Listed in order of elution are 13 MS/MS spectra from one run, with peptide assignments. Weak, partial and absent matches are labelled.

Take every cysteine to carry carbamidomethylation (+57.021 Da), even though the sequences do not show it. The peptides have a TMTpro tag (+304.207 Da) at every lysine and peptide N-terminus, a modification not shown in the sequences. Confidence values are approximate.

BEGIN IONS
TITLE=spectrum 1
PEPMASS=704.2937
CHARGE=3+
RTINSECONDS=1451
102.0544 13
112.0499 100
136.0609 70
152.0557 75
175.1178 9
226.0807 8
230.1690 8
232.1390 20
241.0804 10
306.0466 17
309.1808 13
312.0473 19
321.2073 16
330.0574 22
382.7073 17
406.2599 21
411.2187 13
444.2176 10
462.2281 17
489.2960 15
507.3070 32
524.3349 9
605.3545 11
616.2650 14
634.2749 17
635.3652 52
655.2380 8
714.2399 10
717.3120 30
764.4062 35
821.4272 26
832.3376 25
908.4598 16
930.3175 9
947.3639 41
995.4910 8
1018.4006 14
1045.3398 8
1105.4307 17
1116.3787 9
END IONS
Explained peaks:
102.0544	imm. E
175.1178	y1
232.1390	y2
406.2599	b1
444.2176	y4-H2O
462.2281	y4
489.2960	b2-H2O
507.3070	b2
616.2650	y6-H2O
634.2749	y6
635.3652	b3
717.3120	y7-H3PO4
764.4062	b4
821.4272	b5
832.3376	y8-H3PO4
908.4598	b6
930.3175	y8
947.3639	y9-H3PO4
995.4910	b7
1018.4006	y10-H3PO4
1045.3398	y9
1105.4307	y11-H3PO4
1116.3787	y10
Best match: TTQEGSSADDT[+79.9663]GDTEGR
How sure: leaning
Runners-up: TTQEGSSADDTGDT[+79.9663]EGR (doubtful)
The doubt is over which residue is modified.

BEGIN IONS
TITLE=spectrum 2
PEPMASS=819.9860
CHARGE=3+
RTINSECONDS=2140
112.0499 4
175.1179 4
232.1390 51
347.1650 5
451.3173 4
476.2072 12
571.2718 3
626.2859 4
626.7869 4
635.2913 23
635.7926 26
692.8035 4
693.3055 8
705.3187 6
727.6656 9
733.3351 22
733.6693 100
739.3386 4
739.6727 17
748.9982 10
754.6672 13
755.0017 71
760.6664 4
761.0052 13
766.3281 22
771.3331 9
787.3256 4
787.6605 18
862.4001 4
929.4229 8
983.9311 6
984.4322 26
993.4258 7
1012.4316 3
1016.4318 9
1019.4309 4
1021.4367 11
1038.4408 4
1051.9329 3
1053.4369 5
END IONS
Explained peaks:
175.1179	y1
232.1390	y2
347.1650	y3
476.2072	y4
635.2913	y11-H3PO4++
635.7926	y11-H3PO4++ isotope
692.8035	y12-H3PO4++
787.3256	precursor-H3PO4+++
984.4322	y9-H3PO4
993.4258	b6-H3PO4
Best match: M[+15.9949]QNS[+79.9663]DDERPQVS[+79.9663]DEDGR
How sure: fairly confident
Runners-up: none
Matched intensity: 29% | Order not fixed by the main ion series: M1-D13

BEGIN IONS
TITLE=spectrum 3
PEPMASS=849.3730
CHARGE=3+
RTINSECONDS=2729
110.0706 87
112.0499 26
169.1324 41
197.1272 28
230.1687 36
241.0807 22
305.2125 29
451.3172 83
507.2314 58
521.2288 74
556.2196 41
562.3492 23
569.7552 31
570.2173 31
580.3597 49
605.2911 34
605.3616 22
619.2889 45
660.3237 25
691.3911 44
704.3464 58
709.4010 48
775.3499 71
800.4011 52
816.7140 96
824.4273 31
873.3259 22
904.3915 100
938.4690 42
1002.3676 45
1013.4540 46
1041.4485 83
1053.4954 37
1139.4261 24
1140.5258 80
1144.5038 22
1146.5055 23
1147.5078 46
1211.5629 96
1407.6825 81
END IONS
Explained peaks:
110.0706	imm. H
169.1324	int(PV-CO)
197.1272	int(PV)
305.2125	cleaved tag
451.3172	y1
521.2288	b7-H3PO4++
562.3492	y2-H2O
569.7552	b8-H3PO4++
570.2173	b7++
580.3597	y2
619.2889	b9-H3PO4++
660.3237	b4-H3PO4
691.3911	y3-H2O
704.3464	y10++
709.4010	y3
775.3499	b5-H3PO4
816.7140	precursor-H3PO4+++
824.4273	y4
873.3259	b5
904.3915	b6-H3PO4
938.4690	y5
1002.3676	b6
1041.4485	b7-H3PO4
1053.4954	y6
1139.4261	b7
1140.5258	y7
1211.5629	y8
1407.6825	y10
Best match: GNS[+79.9663]DDEHPVASDNDEEK
How sure: fairly confident
Runners-up: none
Matched intensity: 78% | Order not fixed by the main ion series: G1-D5, P8-V9

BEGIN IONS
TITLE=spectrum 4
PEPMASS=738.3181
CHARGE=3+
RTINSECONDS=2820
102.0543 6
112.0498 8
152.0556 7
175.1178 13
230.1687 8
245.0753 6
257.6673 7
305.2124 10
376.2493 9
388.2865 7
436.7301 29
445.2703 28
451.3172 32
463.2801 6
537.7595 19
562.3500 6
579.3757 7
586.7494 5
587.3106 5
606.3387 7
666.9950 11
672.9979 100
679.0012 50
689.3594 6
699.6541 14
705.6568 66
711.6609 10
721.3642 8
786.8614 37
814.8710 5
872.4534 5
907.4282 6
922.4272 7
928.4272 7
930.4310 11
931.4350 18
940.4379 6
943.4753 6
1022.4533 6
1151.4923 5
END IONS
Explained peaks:
102.0543	imm. E
175.1178	y1
305.2124	cleaved tag
376.2493	b1
436.7301	y7-H3PO4++
445.2703	b2-H3PO4
537.7595	y9-H3PO4++
586.7494	y9++
587.3106	y5-H3PO4
705.6568	precursor-H3PO4+++
786.8614	y14-H3PO4++
872.4534	y7-H3PO4
943.4753	b7-H3PO4
Best match: AS[+79.9663]PSQADSDERES[+79.9663]LTR
How sure: tentative
Runners-up: AS[+79.9663]PSQADSDERESLT[+79.9663]R (doubtful); ASPS[+79.9663]QADSDERES[+79.9663]LTR (doubtful); ASPS[+79.9663]QADSDERESLT[+79.9663]R (doubtful)
The doubt is over which residue is modified.

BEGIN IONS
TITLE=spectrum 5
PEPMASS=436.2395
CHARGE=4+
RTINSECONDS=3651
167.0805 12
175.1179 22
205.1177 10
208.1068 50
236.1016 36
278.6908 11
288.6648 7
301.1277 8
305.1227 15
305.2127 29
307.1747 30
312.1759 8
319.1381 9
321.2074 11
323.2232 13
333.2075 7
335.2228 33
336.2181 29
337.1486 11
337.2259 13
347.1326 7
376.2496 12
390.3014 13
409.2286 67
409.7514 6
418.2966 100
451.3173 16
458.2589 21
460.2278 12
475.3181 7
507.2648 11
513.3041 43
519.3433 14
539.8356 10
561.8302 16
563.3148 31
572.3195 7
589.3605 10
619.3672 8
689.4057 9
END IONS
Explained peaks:
175.1179	y1
205.1177	y3++
305.2127	cleaved tag
312.1759	y2
390.3014	a1
409.2286	y3
418.2966	b1
513.3041	b7-H3PO4++
519.3433	b2
561.8302	b8-H3PO4++
563.3148	y10-H3PO4++
619.3672	y5
Best match: LTPSRPS[+79.9663]PLPHR
How sure: fairly confident
Runners-up: LTPS[+79.9663]RPSPLPHR (doubtful)
The doubt is over which residue is modified.
Matched intensity: 46% | Order not fixed by the main ion series: P3-S7, P8-L9

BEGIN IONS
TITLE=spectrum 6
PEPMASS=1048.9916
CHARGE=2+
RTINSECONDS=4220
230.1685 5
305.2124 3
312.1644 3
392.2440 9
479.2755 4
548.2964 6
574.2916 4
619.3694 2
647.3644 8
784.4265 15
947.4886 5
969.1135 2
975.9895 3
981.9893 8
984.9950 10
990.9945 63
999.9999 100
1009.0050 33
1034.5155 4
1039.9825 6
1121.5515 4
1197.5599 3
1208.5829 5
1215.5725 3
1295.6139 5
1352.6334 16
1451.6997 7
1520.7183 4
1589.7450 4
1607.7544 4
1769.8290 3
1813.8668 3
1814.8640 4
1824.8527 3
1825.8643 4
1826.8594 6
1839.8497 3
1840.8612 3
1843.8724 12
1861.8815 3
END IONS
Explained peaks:
305.2124	cleaved tag
312.1644	y3-NH3
392.2440	b1
479.2755	b2
548.2964	b3-H3PO4
574.2916	y6
647.3644	b4-H3PO4
784.4265	y8
947.4886	y9
999.9999	precursor-H3PO4++
1034.5155	y10
1039.9825	precursor-H2O++
1121.5515	y11
1208.5829	y12
1215.5725	b10-H3PO4
1295.6139	y13
1352.6334	y14
1451.6997	y15
1520.7183	y16-H3PO4
1607.7544	y17-H3PO4
Best match: SSS[+79.9663]VGSSSSYPISSAGPR
How sure: confident
Runners-up: none
Matched intensity: 55% | Order not fixed by the main ion series: P11-I12, S13-R18

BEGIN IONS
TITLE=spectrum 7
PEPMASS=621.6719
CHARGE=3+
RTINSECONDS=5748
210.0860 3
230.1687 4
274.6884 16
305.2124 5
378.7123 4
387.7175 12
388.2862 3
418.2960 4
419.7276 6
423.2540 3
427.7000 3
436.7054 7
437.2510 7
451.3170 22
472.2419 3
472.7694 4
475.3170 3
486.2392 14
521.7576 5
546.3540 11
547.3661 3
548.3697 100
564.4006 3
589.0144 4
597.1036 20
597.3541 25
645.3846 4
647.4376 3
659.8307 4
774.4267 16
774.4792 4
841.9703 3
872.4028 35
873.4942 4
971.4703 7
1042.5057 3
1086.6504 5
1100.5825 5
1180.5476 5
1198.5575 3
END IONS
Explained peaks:
274.6884	y2++
305.2124	cleaved tag
418.2960	b1
451.3170	y1
475.3170	b2
548.3697	y2
589.0144	precursor-H3PO4+++
645.3846	b4-H3PO4
647.4376	y3
774.4267	b5-H3PO4
872.4028	b5
873.4942	b6-H3PO4
971.4703	b6
1042.5057	b7
1198.5575	b9-H2O
Best match: LGS[+79.9663]TEVASSVPK
How sure: leaning
Runners-up: LGST[+79.9663]EVASSVPK (doubtful)
The doubt is over which residue is modified.

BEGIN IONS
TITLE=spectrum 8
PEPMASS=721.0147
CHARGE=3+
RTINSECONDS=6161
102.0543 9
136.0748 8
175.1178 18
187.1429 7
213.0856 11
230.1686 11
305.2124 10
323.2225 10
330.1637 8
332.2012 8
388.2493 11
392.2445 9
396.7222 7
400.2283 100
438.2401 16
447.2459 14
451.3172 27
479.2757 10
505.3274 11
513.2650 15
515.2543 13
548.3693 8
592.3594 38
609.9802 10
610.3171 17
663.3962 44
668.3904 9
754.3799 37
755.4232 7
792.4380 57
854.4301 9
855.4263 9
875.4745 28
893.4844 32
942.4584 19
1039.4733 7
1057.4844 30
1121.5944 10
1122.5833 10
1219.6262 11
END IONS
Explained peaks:
102.0543	imm. E
175.1178	y1
213.0856	int(DP)
305.2124	cleaved tag
330.1637	int(TLD)
392.2445	b1
400.2283	y3
479.2757	b2
515.2543	y4
592.3594	b3
663.3962	b4
754.3799	y7-H3PO4
792.4380	b5
855.4263	y8-H3PO4
875.4745	b6-H2O
893.4844	b6
942.4584	y9-H3PO4
1057.4844	y10-H3PO4
1121.5944	b8
Best match: SSLAETLDSTGS[+79.9663]LDPQR
How sure: fairly confident
Runners-up: none
Matched intensity: 68% | Order not fixed by the main ion series: L7-D8, S9-L13, P15-Q16

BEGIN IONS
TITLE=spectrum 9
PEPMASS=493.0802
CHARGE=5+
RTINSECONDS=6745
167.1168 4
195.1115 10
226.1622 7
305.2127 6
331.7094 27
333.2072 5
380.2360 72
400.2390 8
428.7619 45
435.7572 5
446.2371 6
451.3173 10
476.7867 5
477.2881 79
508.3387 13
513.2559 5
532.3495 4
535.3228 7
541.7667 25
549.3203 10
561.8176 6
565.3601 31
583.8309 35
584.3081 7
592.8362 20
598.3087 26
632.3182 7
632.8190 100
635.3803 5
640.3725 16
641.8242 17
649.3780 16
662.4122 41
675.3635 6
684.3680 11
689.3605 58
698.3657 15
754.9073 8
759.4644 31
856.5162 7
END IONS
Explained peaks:
167.1168	int(PP-CO)
195.1115	int(PP)
226.1622	y1++
305.2127	cleaved tag
331.7094	y4++
380.2360	y5++
400.2390	b5-H3PO4++
428.7619	y6++
435.7572	b6-H3PO4++
446.2371	int(PPPPG)
451.3173	y1
477.2881	y7++
508.3387	y2
513.2559	b7++
532.3495	b2
541.7667	b8++
549.3203	b9-H3PO4++
565.3601	y3
592.8362	b10-H3PO4++
598.3087	b9++
632.8190	b10-H2O++
641.8242	b10++
649.3780	b11-H3PO4++
662.4122	y4
689.3605	b11-H2O++
698.3657	b11++
754.9073	b12++
759.4644	y5
856.5162	y6
Best match: ARPTS[+79.9663]AGGLSLLPPPPGGK
How sure: leaning
Runners-up: ARPT[+79.9663]SAGGLSLLPPPPGGK (doubtful)
The doubt is over which residue is modified.

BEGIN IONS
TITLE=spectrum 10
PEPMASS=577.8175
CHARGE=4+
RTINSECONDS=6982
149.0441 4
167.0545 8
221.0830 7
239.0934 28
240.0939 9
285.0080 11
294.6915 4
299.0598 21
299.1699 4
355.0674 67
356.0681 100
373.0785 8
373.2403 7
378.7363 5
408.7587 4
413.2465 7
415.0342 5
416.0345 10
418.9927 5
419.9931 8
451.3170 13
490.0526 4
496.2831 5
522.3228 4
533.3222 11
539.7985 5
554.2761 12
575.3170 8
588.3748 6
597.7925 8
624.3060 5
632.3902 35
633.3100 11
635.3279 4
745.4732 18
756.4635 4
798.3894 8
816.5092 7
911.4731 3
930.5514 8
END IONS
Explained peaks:
294.6915	y2++
299.1699	int(LAN)
378.7363	y4++
413.2465	y5-H3PO4++
451.3170	y1
533.3222	b2
554.2761	y7++
588.3748	y2
597.7925	y8++
624.3060	y9-H2O++
632.3902	b3
633.3100	y9++
745.4732	b4
756.4635	y4
816.5092	b5
930.5514	b6
Best match: DLVLANLASPSS[+79.9663]PAHK
How sure: fairly confident
Runners-up: none
Matched intensity: 32% | Order not fixed by the main ion series: D1-L2, P10-S12, P13-A14

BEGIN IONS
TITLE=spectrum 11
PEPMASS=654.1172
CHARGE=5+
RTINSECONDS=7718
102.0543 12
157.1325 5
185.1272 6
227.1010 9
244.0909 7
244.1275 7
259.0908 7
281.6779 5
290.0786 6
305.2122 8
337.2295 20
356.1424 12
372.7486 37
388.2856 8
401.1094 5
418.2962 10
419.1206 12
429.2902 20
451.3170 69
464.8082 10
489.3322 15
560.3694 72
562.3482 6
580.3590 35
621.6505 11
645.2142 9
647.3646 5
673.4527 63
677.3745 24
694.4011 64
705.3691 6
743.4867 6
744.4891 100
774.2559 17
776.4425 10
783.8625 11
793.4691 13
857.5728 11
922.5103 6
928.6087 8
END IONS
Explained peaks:
102.0543	imm. E
157.1325	int(AL-CO)
185.1272	int(AL)
227.1010	int(PE)
244.0909	int(EN)
259.0908	int(EE)
281.6779	y2-H2O++
290.0786	int(EC)
305.2122	cleaved tag
356.1424	int(PEE)
401.1094	int(EEC-H2O)
418.2962	b1
419.1206	int(EEC)
451.3170	y1
489.3322	b2
560.3694	b3
562.3482	y2-H2O
580.3590	y2
645.2142	int(PEECE)
673.4527	b4
677.3745	y3-NH3
694.4011	y3
744.4891	b5
774.2559	int(PEECEE)
776.4425	y4-NH3
783.8625	y10++
793.4691	y4
857.5728	b6
922.5103	y5
928.6087	b7
Best match: LAALALAS[+79.9663]SENSSTPEECEEVNEK
How sure: doubtful
Runners-up: LAALALASS[+79.9663]ENSSTPEECEEVNEK (doubtful); LAALALASSENSST[+79.9663]PEECEEVNEK (doubtful); LAALALASSENS[+79.9663]STPEECEEVNEK (doubtful)
The doubt is over which residue is modified.

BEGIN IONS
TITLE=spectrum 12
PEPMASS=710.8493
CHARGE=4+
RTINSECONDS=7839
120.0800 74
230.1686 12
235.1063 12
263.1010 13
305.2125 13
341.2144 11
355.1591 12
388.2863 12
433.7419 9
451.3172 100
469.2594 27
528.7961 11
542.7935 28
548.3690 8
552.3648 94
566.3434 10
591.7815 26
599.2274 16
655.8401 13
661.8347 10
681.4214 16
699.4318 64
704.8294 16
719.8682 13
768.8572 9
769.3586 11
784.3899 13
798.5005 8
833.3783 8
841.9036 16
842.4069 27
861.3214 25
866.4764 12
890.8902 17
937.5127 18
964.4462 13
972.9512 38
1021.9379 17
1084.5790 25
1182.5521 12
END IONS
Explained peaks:
120.0800	imm. F
235.1063	int(DF-CO)
263.1010	int(DF)
305.2125	cleaved tag
341.2144	y3-H2O++
355.1591	int(PEQ)
433.7419	b5-H3PO4++
451.3172	y1
469.2594	b6-H3PO4++
542.7935	b7-H3PO4++
552.3648	y2
591.7815	b7++
599.2274	int(PEQED)
655.8401	b9-H3PO4++
681.4214	y3-H2O
699.4318	y3
704.8294	b9++
719.8682	b10-H3PO4++
768.8572	b10++
769.3586	b10++ isotope
784.3899	b11-H3PO4++
798.5005	y4
833.3783	b11++
841.9036	b12-H3PO4++
842.4069	b12-H3PO4++ isotope
866.4764	b5-H3PO4
890.8902	b12++
937.5127	b6-H3PO4
964.4462	b5
972.9512	b14-H3PO4++
1021.9379	b14++
1084.5790	b7-H3PO4
1182.5521	b7
Best match: NLS[+79.9663]QHAFPEQEDFDVFTK
How sure: fairly confident
Runners-up: none
Matched intensity: 90% | Order not fixed by the main ion series: N1-H5, A6-F7, P8-E9, F13-D14

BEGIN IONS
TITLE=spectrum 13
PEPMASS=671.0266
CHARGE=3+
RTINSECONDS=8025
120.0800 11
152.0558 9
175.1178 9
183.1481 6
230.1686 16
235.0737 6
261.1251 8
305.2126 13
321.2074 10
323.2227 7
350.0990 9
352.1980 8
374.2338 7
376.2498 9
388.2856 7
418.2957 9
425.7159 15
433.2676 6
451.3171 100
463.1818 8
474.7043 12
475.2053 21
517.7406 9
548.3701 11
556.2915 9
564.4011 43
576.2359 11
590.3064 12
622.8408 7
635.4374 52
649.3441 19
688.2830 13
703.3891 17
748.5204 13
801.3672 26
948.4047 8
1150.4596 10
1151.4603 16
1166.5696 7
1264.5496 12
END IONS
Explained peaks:
235.0737	int(M[+15.9949]S)
261.1251	int(LM[+15.9949])
305.2126	cleaved tag
350.0990	int(M[+15.9949]SD)
451.3171	y1
463.1818	int(LM[+15.9949]SD)
564.4011	y2
590.3064	b3-H3PO4
635.4374	y3
688.2830	b3
703.3891	b4-H3PO4
748.5204	y4
801.3672	b4
948.4047	b5
1150.4596	b7
Best match: S[+79.9663]SELM[+15.9949]SDLIALK
How sure: leaning
Runners-up: SS[+79.9663]ELM[+15.9949]SDLIALK (doubtful)
The doubt is over which residue is modified.

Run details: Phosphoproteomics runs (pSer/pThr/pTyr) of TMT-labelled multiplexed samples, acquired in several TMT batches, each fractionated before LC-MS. Sample conditions: fraction: 1. The digest was prepared with trypsin. Precursor fragmentation: HCD.